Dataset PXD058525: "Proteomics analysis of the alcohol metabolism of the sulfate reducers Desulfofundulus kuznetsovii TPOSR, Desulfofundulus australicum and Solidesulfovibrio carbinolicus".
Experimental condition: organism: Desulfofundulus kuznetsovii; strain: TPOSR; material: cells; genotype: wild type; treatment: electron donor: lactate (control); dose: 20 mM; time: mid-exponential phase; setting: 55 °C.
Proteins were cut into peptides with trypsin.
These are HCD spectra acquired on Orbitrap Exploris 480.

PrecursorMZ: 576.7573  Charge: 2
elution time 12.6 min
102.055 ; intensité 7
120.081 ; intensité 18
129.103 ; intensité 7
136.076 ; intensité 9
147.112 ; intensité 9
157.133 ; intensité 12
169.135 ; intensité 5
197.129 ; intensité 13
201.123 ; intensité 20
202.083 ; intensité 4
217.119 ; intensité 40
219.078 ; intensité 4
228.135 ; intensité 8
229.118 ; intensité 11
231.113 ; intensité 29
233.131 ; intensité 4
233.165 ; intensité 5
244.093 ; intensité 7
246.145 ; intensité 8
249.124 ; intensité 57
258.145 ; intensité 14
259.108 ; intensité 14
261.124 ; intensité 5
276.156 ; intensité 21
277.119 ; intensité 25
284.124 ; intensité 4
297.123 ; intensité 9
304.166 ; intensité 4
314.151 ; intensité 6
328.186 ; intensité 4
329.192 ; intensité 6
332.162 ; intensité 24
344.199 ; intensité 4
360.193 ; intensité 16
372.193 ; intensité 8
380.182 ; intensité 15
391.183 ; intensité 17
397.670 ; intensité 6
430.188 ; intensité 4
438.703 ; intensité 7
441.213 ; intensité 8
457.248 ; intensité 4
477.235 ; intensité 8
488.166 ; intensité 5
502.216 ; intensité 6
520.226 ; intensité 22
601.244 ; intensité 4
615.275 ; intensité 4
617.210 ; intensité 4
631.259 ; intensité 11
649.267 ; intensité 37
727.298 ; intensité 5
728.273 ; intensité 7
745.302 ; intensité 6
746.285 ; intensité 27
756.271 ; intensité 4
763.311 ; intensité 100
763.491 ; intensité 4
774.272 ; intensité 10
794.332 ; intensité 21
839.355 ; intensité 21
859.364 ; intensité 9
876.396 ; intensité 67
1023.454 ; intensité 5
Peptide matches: {"EFLNEEDEK": 0.99}
Mods: none
Elemental formula: C49H73N11O21
Precursor mass error: +1.6 ppm
Matched intensity: 58%
Bond coverage: 7 of 8
Observed mass: 1151.500 Da
Specificity: one end was not made by the enzyme
Stretches of unproven order: E1-F2
Peak assignments:
- y1, 147.112
- y2, 276.156
- y3, 391.183
- y4, 520.226
- y5, 649.267
- y6, 763.311
- y7, 876.396
- y7++, 438.703
- b2, 277.119
- y1-H2O, 129.103
- y2-H2O, 258.145
- y4-H2O, 502.216
- y5-H2O, 631.259
- y6-NH3, 746.285
- y7-NH3, 859.364
- y7-NH3++, 430.188
- b2-H2O, 259.108
- b3-H2O, 372.193
- b5-H2O, 615.275
- b6-NH3, 745.302
- a1, 102.055
- a2, 249.124
- LN internal, 228.135
- NE internal, 244.093
- NEED internal, 488.166
- imm. F, 120.081